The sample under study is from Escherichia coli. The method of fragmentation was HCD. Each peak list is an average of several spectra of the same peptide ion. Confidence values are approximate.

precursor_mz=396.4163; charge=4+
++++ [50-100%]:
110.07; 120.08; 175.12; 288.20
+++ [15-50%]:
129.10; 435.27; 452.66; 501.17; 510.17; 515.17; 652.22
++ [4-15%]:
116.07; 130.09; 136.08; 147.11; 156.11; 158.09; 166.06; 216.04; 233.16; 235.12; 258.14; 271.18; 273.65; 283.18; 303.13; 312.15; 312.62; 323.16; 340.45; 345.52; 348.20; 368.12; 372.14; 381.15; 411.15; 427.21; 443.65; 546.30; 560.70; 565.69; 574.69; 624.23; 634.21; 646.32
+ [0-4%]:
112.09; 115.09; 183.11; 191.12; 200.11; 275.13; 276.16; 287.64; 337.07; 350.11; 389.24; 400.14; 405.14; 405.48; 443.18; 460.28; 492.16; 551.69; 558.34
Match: Y[Phospho]RDHHDDEFIR (confidence 99%)
Elemental formula: C65H92N21O24P | Intensity explained: 70% | Backbone bonds with an ion: 8 of 10 | Order not shown by the fragments: Y1-R2, H5-D6
Matched peaks: {"y1": 175.12, "y2": 288.20, "y3": 435.27, "b2": 400.14, "b3": 515.17, "b4": 652.22, "b6(2+)": 452.66, "b7(2+)": 510.17, "b7(3+)": 340.45, "b8(2+)": 574.69, "y1-NH3": 158.09, "y2-NH3": 271.18, "y4-H2O": 546.30, "b4-H2O": 634.21, "b6-H2O(2+)": 443.65, "b7-H2O(2+)": 501.17, "b8-H2O(2+)": 565.69, "a1": 216.04, "a2": 372.14, "a4": 624.23, "internal HH": 275.13, "internal HDD": 368.12, "imm. H": 110.07, "imm. R-NH3": 112.09, "imm. F": 120.08, "imm. Y": 136.08}